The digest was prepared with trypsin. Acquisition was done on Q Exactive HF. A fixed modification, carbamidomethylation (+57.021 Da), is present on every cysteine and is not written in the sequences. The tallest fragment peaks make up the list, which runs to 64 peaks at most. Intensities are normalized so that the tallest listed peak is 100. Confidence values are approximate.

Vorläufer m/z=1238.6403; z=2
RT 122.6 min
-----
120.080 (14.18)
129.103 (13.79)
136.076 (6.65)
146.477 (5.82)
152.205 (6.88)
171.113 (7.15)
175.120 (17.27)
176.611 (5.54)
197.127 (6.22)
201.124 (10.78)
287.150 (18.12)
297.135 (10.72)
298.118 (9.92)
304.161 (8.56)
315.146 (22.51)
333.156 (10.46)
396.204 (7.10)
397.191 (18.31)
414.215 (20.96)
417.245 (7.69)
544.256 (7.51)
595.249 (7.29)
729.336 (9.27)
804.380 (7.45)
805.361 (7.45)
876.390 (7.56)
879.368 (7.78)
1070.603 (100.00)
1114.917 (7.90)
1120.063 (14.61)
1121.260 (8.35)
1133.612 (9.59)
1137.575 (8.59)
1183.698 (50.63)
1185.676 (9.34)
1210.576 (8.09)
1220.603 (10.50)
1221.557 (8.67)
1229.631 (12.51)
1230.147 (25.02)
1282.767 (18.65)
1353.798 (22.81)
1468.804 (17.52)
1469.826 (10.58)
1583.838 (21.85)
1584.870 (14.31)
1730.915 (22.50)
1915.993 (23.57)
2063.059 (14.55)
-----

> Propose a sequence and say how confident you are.
1) QWVFGQFDDAVLPACVLLLER | 99%

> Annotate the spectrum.
mz,ion
175.120,y1+
304.161,y2+
417.245,y3+
1070.603,y9+
1183.698,y10+
1282.767,y11+
1353.798,y12+
1468.804,y13+
1583.838,y14+
1730.915,y15+
1915.993,y17+
2063.059,y18+
315.146,b2+
414.215,b3+
297.135,b2-H2O+
298.118,b2-NH3+
396.204,b3-H2O+
397.191,b3-NH3+
544.256,b4-NH3+
729.336,b6-NH3+
876.390,b7-NH3+
287.150,a2+
1229.631,parent-H2O++
171.113,internal AV
333.156,internal FGQ
120.080,Imm-F

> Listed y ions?
y1, y2, y3, y9, y10, y11, y12, y13, y14, y15, y17 and y18.

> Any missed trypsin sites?
It has none.

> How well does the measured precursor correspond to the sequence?
Theoretical m/z = 1238.6383, thus error = +1.6 ppm.